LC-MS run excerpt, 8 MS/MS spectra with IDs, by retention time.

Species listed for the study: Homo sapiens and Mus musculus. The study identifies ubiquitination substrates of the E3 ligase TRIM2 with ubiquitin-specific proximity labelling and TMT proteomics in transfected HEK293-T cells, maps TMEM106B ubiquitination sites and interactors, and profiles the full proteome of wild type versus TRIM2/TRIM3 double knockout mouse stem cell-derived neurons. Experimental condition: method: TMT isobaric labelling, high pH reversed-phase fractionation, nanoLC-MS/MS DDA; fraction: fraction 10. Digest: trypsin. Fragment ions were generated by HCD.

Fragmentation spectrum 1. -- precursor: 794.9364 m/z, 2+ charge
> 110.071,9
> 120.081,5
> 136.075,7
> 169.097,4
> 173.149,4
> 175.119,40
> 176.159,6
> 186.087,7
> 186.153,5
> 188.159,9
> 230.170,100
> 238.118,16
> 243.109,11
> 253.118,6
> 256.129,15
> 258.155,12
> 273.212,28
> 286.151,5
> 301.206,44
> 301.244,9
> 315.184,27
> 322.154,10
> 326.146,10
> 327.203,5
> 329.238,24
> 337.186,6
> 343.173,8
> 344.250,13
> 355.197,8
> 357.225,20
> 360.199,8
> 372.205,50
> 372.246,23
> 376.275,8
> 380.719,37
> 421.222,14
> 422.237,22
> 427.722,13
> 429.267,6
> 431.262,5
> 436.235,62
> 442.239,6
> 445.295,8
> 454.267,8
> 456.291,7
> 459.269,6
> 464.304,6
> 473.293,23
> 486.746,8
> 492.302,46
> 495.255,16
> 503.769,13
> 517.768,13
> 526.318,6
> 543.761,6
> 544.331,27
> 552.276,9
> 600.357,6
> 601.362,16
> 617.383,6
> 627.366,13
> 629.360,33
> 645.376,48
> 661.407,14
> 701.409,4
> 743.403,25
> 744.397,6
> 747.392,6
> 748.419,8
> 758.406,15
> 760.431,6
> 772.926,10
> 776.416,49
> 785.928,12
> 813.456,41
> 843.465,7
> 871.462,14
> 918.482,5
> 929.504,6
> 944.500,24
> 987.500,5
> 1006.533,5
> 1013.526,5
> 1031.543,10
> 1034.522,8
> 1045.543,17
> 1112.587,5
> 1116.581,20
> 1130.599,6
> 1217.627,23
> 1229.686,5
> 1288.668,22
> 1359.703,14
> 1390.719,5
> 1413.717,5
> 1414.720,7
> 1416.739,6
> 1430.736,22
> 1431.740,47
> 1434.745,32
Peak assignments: 230.170 tag ion, 776.416 b6, 645.376 b5, 301.206 b1, 813.456 y8, 175.119 y1, 273.212 a1, 544.331 b4, 944.500 b8, 473.293 b3, 1217.627 y12, 372.246 b2, 1288.668 y13, 1116.581 y11, 1045.543 y10, 238.118 PAS-H2O internal, 256.129 PAS internal, 758.406 b6-H2O, 344.250 a2, 627.366 b5-H2O, 785.928 prec-H2O++, 1031.543 b9, 748.419 a6, 445.295 a3, 355.197 PASV internal, 454.267 PASVV internal, 360.199 y3, 343.173 y3-NH3, 442.239 y4-NH3, 459.269 y4, 526.318 b4-H2O, 1130.599 b10, 617.383 a5, 1013.526 b9-H2O, 286.151 y2-NH3, 1112.587 b10-H2O, 1229.686 b11
Candidate peptides:
- [+229.1629]-AATATMPASVVGQR [0.99]
Elemental formula: C64[13C]4H118N19[15N]O21S | Calculated mass: 1587.8606 Da

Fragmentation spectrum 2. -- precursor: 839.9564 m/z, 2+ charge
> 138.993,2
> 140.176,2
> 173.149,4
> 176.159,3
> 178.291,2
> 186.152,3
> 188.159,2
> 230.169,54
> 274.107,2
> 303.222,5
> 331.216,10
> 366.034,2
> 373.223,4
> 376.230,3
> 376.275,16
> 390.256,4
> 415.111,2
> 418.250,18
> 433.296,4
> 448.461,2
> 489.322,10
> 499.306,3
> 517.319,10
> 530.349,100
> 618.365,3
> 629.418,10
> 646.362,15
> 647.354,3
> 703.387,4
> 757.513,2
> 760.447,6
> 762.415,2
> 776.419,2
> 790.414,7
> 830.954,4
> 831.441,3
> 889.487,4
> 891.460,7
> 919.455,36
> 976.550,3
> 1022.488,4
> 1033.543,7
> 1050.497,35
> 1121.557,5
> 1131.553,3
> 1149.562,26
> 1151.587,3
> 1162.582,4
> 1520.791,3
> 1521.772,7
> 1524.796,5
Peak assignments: 530.349 y3, 230.169 tag ion, 919.455 b7, 1050.497 b8, 1149.562 b9, 418.250 b2, 376.275 y1, 646.362 b4, 629.418 y4, 517.319 b3, 331.216 b1, 489.322 a3, 891.460 a7, 790.414 b6, 1033.543 y8, 303.222 a1, 433.296 y2, 703.387 b5, 830.954 prec-H2O++, 390.256 a2, 1162.582 y9, 1131.553 b9-H2O, 831.441 prec-NH3++, 618.365 a4, 499.306 b3-H2O, 762.415 a6
Candidate peptides:
- [+229.1629]-TSVEGSEMVPGK[+229.1629] [0.99]
Elemental formula: C66[13C]8H125N15[15N]2O24S | Calculated mass: 1677.9013 Da

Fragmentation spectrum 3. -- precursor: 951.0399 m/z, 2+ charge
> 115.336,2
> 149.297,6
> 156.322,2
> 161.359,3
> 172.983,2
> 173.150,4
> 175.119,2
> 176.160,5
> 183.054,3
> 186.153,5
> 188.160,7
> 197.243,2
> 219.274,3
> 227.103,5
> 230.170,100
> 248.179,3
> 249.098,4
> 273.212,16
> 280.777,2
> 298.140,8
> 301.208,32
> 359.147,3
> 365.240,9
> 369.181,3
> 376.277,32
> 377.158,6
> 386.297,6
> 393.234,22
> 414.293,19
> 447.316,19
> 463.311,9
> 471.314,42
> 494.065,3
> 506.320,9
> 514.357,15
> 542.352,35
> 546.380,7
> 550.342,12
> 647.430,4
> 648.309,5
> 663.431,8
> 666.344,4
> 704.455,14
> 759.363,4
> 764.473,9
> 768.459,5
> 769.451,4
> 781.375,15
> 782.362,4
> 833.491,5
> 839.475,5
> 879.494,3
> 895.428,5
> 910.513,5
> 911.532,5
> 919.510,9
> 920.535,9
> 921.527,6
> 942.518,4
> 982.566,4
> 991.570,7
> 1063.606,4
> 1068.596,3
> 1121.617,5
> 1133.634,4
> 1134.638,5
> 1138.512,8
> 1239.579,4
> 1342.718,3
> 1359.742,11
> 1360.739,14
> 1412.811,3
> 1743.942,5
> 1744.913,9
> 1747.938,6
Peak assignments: 230.170 tag ion, 471.314 b3, 542.352 b4, 376.277 y1, 301.208 b1, 414.293 b2, 447.316 y2, 273.212 a1, 514.357 a4, 704.455 y5, 1360.739 y12 iso1, 1359.742 y12, 920.535 y7, 298.140 APE internal, 546.380 y3, 991.570 y8, 386.297 a2, 227.103 PE internal, 768.459 b6, 839.475 b7, 833.491 y6, 910.513 b8, 1134.638 y10 iso1, 647.430 y4, 942.518 prec-NH3++, 1133.634 y10, 1342.718 y12-NH3, 1068.596 b10, 369.181 APEA internal
Candidate peptides:
- [+229.1629]-ALGAPEAAASEGTVAK[+229.1629] [0.99]
Elemental formula: C77[13C]8H143N19[15N]2O27 | Calculated mass: 1900.0671 Da

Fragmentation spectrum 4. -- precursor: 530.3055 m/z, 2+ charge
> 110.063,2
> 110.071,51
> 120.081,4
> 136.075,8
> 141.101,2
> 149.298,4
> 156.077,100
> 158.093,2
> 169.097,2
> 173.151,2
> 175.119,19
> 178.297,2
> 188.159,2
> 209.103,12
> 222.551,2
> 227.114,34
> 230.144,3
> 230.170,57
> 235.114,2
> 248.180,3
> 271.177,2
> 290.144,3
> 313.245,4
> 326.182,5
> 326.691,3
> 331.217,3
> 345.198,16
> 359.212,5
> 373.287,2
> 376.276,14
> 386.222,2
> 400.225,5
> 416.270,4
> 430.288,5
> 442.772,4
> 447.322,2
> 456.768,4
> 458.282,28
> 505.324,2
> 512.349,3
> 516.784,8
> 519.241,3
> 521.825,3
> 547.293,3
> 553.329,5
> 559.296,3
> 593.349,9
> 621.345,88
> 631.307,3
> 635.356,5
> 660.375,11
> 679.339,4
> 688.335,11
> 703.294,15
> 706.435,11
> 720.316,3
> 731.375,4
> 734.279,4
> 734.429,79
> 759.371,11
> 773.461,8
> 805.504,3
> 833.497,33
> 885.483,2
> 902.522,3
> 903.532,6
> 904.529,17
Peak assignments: 156.077 y1, 621.345 b3, 734.429 b4, 230.170 tag ion, 110.071 imm H, 227.114 y2, 833.497 b5, 458.282 b2, 904.529 b6, 345.198 b1, 209.103 y2-H2O, 706.435 a4, 593.349 a3, 136.075 imm Y, 326.182 y3, 430.288 a2, 805.504 a5
Candidate peptides:
- [+229.1629]-DLYIVAH [0.98]
Elemental formula: C47[13C]4H79N10[15N]O13 | Calculated mass: 1058.5963 Da

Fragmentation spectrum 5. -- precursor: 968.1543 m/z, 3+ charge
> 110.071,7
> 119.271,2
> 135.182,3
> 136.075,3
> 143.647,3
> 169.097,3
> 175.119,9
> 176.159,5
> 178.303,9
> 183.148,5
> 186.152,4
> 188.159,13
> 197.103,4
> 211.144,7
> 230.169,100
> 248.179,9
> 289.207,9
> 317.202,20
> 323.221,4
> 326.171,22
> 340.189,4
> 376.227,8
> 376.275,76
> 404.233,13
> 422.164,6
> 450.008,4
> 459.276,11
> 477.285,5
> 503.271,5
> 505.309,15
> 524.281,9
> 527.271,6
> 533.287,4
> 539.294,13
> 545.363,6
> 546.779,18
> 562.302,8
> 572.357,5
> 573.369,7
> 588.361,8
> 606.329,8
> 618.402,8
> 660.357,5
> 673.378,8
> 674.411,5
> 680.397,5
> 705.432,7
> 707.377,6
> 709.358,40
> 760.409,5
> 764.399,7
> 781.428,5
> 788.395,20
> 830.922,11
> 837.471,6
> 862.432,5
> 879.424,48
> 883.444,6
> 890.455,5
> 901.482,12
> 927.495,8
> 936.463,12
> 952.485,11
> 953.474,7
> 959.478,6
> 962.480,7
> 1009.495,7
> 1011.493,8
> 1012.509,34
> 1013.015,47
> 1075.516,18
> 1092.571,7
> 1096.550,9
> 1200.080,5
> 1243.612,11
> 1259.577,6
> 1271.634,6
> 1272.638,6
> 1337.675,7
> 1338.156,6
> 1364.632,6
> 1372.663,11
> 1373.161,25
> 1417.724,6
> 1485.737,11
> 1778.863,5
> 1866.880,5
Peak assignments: 230.169 tag ion, 376.275 y1, 879.424 b7, 1013.015 y16++ iso1, 709.358 b12++, 1012.509 y16++, 326.171 PLD internal, 317.202 b1, 546.779 b9++, 1075.516 b9-NH3, 404.233 b2, 1485.737 y11, 1243.612 y9, 952.485 y6, 1372.663 y10, 289.207 a1, 1096.550 y8, 618.402 y3, 606.329 b4, 764.399 b6, 705.432 y4, 962.480 prec-NH3+++, 211.144 PL internal, 707.377 b5, 1417.724 b12, 183.148 PL-CO internal, 477.285 a3
Candidate peptides:
- [+229.1629]-SSTTTGDGRPLDIEFSGSC[+57.0215]SLEK[+229.1629] [0.99]
Elemental formula: C116[13C]8H202N30[15N]2O45S | Calculated mass: 2901.4432 Da

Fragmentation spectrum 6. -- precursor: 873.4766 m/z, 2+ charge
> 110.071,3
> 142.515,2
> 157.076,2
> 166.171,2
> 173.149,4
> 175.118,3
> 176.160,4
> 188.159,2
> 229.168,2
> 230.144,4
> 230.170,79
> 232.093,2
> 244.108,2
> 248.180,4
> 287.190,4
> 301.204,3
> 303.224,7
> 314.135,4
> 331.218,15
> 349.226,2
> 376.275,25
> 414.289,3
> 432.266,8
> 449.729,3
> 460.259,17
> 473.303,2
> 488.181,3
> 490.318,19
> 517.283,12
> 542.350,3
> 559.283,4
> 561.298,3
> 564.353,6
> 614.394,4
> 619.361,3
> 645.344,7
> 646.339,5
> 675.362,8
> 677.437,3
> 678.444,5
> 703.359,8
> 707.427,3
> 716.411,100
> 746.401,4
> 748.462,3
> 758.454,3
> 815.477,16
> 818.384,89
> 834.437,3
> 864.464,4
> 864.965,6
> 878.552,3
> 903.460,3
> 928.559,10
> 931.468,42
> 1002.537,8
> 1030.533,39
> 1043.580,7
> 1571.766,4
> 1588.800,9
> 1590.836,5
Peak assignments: 716.411 y4, 818.384 b5, 230.170 tag ion, 931.468 b6, 1030.533 b7, 376.275 y1, 490.318 y2, 460.259 b2, 815.477 y5, 331.218 b1, 517.283 b3, 928.559 y6, 703.359 b4, 675.362 a4, 432.266 a2, 1002.537 a7, 1043.580 y7, 303.224 a1, 864.965 prec-NH3++, 864.464 prec-H2O++, 619.361 y3, 244.108 GW internal
Candidate peptides:
- [+229.1629]-TEGWDIVPENK[+229.1629] [0.99]
Elemental formula: C73[13C]8H126N16[15N]2O24 | Calculated mass: 1744.9401 Da

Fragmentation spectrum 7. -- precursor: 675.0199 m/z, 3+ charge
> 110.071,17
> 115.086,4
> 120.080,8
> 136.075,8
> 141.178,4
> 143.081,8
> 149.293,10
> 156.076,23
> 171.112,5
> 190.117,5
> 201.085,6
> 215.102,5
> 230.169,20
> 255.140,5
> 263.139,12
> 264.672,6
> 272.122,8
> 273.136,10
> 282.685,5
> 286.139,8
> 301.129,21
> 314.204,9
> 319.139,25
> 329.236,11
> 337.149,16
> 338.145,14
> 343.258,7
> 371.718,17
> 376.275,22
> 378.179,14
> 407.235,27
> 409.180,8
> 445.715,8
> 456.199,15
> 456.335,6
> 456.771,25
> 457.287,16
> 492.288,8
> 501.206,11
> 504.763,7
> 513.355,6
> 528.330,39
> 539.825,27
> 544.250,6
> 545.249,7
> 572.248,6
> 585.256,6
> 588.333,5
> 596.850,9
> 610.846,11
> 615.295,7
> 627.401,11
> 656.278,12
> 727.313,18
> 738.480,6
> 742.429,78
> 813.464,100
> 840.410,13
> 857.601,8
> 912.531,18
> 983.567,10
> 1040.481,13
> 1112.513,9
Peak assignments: 813.464 b6, 742.429 b5, 528.330 b3, 319.139 y2, 156.076 y1, 301.129 y2-H2O, 230.169 tag ion, 912.531 b7, 727.313 y6, 110.071 imm H, 456.199 y3, 338.145 AEH internal, 1040.481 y9, 656.278 y5, 627.401 b4, 329.236 b1, 501.206 AEHY internal, 983.567 b8, 286.139 AVD internal, 143.081 AA internal, 136.075 imm Y, 272.122 AAE internal, 409.180 AAEH internal, 201.085 AE internal, 171.112 AV internal, 215.102 VD internal, 115.086 AA-CO internal
Candidate peptides:
- [+229.1629]-VQAVDAVAAELAAEHYH [0.99]
Elemental formula: C87[13C]4H140N23[15N]O28 | Calculated mass: 2022.0373 Da

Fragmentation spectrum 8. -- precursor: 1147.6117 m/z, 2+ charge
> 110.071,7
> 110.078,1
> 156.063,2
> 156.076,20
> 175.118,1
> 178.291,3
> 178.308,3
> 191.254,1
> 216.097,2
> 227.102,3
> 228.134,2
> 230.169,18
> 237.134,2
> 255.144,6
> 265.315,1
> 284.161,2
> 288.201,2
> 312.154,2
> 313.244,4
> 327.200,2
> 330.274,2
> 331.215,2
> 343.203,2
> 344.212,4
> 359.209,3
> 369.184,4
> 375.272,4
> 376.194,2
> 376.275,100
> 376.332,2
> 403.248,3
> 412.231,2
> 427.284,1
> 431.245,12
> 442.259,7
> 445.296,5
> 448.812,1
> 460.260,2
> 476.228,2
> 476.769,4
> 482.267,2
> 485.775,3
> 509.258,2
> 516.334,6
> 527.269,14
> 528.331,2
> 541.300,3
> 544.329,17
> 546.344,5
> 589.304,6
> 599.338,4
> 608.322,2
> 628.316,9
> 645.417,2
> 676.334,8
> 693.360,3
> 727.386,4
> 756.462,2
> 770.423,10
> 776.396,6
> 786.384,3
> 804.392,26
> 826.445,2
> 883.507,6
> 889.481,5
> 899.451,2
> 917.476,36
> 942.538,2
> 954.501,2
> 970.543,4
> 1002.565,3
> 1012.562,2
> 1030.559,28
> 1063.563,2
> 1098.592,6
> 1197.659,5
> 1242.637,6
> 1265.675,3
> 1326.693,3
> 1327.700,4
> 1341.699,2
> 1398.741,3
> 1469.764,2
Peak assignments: 156.076 y1, 230.169 tag ion, 544.329 b3, 431.245 b2, 770.423 b5, 110.071 imm H, 255.144 y2, 883.507 b6, 1098.592 b8, 516.334 a3, 1197.659 b9, 344.212 b1, 970.543 b7, 369.184 y3, 403.248 a2, 1326.693 b10, 942.538 a7, 482.267 y4, 327.200 LNV internal, 237.134 y2-H2O
Candidate peptides:
- [+229.1629]-NSLPELSQVEANSTLLNVH [0.99]
Elemental formula: C96[13C]4H165N26[15N]O34 | Calculated mass: 2293.2117 Da